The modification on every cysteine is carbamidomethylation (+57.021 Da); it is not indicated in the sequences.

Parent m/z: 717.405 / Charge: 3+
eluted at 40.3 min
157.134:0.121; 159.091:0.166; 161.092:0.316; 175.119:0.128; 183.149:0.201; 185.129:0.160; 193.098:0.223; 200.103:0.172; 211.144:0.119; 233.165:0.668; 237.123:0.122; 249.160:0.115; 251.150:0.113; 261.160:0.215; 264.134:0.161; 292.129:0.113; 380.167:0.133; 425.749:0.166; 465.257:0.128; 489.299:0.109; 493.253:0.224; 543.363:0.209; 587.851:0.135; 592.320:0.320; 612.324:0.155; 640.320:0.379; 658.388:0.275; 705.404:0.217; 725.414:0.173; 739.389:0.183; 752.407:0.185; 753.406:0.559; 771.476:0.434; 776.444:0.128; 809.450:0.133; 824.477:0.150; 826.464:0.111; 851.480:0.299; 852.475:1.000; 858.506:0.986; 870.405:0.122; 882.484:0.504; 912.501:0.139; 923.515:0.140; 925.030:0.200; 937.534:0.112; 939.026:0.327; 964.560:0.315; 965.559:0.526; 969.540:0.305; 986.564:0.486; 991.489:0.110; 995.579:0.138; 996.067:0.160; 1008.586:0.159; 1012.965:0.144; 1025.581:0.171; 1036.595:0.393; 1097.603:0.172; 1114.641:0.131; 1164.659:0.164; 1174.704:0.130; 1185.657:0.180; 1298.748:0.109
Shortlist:
1. LFGGQHLVIAQQSLDRLLAA: very strong, 99%
Calculated monoisotopic mass: 2149.2008 Da
Bonds covered: 15 of 19
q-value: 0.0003
Fragment matches: IA-28 internal = 157.134; y_2 = 161.092; IA internal = 185.129; AQ internal = 200.103; a_2 = 233.165; HL internal = 251.150; b_2 = 261.160; GGQH internal = 380.167; y_5 = 543.363; a_6 = 612.324; b_6 = 640.320; y_6 = 658.388; a_7 = 725.414; b_7 = 753.406; y_7 = 771.476; y_15(2+) = 824.477; b_8 = 852.475; y_8 = 858.506; b_16(2+) = 882.484; b_17(2+) = 939.026; b_9 = 965.559; y_9-17 = 969.540; y_9 = 986.564; b_10 = 1036.595; y_10-17 = 1097.603; b_11 = 1164.659; y_11 = 1185.657; y_12 = 1298.748

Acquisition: Digestion: trypsin. The measurements used Q Exactive as the mass spectrometer and HCD for fragmentation.